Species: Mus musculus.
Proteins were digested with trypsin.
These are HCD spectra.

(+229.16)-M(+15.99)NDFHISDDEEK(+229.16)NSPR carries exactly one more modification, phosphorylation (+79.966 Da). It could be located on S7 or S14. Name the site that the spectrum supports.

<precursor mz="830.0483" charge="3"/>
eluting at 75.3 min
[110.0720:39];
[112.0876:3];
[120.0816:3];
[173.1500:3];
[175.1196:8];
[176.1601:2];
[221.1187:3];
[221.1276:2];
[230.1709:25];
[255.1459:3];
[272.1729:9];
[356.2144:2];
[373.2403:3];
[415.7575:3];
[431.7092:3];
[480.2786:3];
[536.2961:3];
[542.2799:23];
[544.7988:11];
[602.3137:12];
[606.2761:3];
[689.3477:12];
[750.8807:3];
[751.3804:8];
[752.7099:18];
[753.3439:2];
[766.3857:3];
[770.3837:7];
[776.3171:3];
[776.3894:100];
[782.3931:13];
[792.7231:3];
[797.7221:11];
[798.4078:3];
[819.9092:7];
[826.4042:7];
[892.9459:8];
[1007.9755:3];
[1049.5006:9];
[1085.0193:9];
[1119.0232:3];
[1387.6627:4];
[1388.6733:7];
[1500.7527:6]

The modification must be on S7, not on S14, to fit y5++ at 415.7575, y7++ at 544.7988 and y8++ at 602.3137. The modified residue is S7: (+229.16)-M(+15.99)NDFHIS(+79.97)DDEEK(+229.16)NSPR.

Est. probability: 99%
Ions assigned: 175.1196 (y1+); 272.1729 (y2+); 415.7575 (y5++); 480.2786 (y6++); 544.7988 (y7++); 602.3137 (y8++); 606.2761 (b3+); 753.3439 (b4+); 255.1459 (y2-NH3+); 1387.6627 (y10-H3PO4+); 1500.7527 (y11-H3PO4+); 750.8807 (y11-H3PO4++); 892.9459 (y13-H3PO4++); 542.2799 (b3-CH4SO+); 689.3477 (b4-CH4SO+); 826.4042 (b5-CH4SO+); 110.0720 (H immonium); 112.0876 (R-NH3 immonium); 120.0816 (F immonium); 230.1709 (cleaved tag)